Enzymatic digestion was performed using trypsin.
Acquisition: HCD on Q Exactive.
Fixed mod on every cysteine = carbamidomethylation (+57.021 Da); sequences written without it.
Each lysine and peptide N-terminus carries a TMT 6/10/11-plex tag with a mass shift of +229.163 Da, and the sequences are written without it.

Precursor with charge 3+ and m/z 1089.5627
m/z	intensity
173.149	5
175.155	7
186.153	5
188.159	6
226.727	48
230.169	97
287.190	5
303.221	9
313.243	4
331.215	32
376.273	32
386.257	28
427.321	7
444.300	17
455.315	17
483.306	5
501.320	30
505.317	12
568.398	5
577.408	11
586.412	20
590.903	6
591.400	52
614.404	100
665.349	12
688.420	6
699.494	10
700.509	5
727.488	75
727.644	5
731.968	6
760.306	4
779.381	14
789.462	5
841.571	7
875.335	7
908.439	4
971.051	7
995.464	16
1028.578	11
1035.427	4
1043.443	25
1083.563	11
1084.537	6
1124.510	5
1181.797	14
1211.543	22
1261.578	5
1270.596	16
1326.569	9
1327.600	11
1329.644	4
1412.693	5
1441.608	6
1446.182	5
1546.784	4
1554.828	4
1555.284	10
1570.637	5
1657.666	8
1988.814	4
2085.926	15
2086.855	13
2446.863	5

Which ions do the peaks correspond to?
376.273 -> y1, 505.317 -> y2, 665.349 -> y3, 779.381 -> y4, 908.439 -> y5, 995.464 -> y6, 1124.510 -> y7, 1211.543 -> y8, 1326.569 -> y9, 1441.608 -> y10, 1570.637 -> y11, 1657.666 -> y12, 1988.814 -> y15, 1043.443 -> y16^2, 1270.596 -> y18^2, 331.215 -> b1, 444.300 -> b2, 501.320 -> b3, 614.404 -> b4, 727.488 -> b5, 1181.797 -> b7, 591.400 -> b7^2, 731.968 -> b10^2, 971.051 -> b14^2, 1028.578 -> b15^2, 1446.182 -> b22^2, 1261.578 -> y18-H2O^2, 483.306 -> b3-H2O, 303.221 -> a1, 586.412 -> a4, 699.494 -> a5, 1083.563 -> p-H2O^3, 427.321 -> int(PK-CO), 455.315 -> int(PK), 568.398 -> int(IPK), 230.169 -> tag ion, 700.509 -> a5 13C

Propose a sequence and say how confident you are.
TLGLIPKPPSFSEDDSESENCEK (confidence 0.90)

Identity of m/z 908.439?
Ion: y5. m/z: 908.439. Corresponds to the last 5 residues (ENCEK), charge 1+.